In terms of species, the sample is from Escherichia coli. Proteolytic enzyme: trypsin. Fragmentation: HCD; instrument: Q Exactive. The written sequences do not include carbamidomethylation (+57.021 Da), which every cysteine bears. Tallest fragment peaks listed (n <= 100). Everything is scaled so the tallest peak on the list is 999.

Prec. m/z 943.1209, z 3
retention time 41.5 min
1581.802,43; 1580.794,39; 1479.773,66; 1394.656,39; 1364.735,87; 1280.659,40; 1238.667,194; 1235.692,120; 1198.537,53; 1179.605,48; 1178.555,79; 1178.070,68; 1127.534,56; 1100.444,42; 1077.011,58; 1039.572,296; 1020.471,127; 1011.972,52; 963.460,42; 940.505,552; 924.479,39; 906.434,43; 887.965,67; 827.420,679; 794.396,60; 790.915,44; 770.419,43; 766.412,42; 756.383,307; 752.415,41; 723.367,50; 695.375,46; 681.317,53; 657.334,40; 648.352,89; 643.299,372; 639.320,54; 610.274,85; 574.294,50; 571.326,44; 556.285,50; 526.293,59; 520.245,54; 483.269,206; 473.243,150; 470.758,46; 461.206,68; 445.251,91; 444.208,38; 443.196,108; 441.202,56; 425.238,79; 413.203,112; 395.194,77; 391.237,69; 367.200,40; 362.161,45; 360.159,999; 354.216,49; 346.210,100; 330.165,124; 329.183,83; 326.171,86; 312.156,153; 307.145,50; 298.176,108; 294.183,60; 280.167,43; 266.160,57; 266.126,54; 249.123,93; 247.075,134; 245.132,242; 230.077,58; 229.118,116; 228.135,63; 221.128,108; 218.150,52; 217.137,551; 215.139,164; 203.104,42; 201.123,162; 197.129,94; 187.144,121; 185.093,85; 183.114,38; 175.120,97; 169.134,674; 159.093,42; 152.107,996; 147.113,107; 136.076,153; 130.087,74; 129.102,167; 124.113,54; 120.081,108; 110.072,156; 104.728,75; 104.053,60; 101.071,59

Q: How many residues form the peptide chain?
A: The peptide has 24 residues.

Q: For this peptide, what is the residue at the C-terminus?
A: It is lysine (K).

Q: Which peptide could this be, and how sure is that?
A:
* LMDLTTLNDDDTDEK(+68.03)VIALCHQAK | 0.99

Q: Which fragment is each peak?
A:
m/z 147.113: y1
m/z 218.150: y2
m/z 346.210: y3
m/z 483.269: y4
m/z 643.299: y5
m/z 756.383: y6
m/z 827.420: y7
m/z 940.505: y8
m/z 470.758: y8^2+
m/z 1039.572: y9
m/z 1235.692: y10
m/z 1364.735: y11
m/z 1479.773: y12
m/z 790.915: y13^2+
m/z 1020.471: y17^2+
m/z 1077.011: y18^2+
m/z 1127.534: y19^2+
m/z 1178.070: y20^2+
m/z 245.132: b2
m/z 360.159: b3
m/z 473.243: b4
m/z 574.294: b5
m/z 129.102: y1-18
m/z 130.087: y1-17
m/z 201.123: y2-17
m/z 329.183: y3-17
m/z 556.285: b5-18
m/z 657.334: b6-18
m/z 770.419: b7-18
m/z 217.137: a2
m/z 445.251: a4
m/z 185.093: int. TT-18
m/z 187.144: int. LT-28
m/z 197.129: int. LT-18
m/z 203.104: int. TT
m/z 215.139: int. LT
m/z 228.135: int. LN
m/z 229.118: int. DL
m/z 230.077: int. ND
m/z 247.075: int. MD
m/z 266.126: int. HQ
m/z 298.176: int. EK(+68.03)-28
m/z 312.156: int. DLT-18
m/z 326.171: int. EK(+68.03)
m/z 330.165: int. DLT
m/z 425.238: int. EK(+68.03)V
m/z 444.208: int. TLND
m/z 461.206: int. MDLT
m/z 101.071: Imm-Q
m/z 104.053: Imm-M
m/z 110.072: Imm-H

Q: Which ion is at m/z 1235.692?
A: m/z 1235.692 is assigned as y10, that is, the last 10 residues (KVIALCHQAK), charge 1+.

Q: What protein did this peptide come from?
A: Deoxyribose-phosphate aldolase (deoC, Q8XB36), residues 14 to 37.

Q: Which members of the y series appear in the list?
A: y1, y2, y3, y4, y5, y6, y7, y8, y9, y10, y11, y12, y13, y17, y18, y19 and y20.

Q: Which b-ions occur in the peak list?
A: b2, b3, b4 and b5.